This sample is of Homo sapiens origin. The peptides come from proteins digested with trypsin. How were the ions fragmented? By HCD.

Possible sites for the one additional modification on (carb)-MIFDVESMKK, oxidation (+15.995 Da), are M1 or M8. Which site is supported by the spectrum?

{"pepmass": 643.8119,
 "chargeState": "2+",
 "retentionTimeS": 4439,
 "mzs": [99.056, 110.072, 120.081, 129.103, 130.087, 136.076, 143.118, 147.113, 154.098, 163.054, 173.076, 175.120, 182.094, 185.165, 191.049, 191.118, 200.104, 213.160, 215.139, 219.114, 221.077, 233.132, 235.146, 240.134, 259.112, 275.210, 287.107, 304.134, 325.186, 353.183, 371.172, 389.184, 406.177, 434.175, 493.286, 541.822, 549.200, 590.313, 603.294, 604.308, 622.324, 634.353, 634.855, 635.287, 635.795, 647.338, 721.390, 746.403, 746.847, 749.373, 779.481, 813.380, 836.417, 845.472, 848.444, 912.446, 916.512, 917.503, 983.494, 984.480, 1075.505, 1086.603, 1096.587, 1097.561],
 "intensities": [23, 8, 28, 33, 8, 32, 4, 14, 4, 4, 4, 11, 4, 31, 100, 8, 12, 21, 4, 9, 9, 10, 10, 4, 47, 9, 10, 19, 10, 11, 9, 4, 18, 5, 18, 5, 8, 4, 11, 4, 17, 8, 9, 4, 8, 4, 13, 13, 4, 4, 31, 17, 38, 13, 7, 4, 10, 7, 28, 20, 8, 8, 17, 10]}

A fit to b1 at 191.049, y7 at 836.417 and y8 at 983.494 is obtained with M1 and not with M8. site: M1 | peptide: (carb)-M(ox)IFDVESMKK.

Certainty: 0.99
Identified fragments:
147.113 y1
275.210 y2
493.286 y4
622.324 y5
721.390 y6
836.417 y7
983.494 y8
1096.587 y9
191.049 b1
304.134 b2
129.103 y1-H2O
130.087 y1-NH3
604.308 y5-H2O
240.134 b2-CH4SO
163.054 a1
635.287 prec-NH3 2+
120.081 immonium F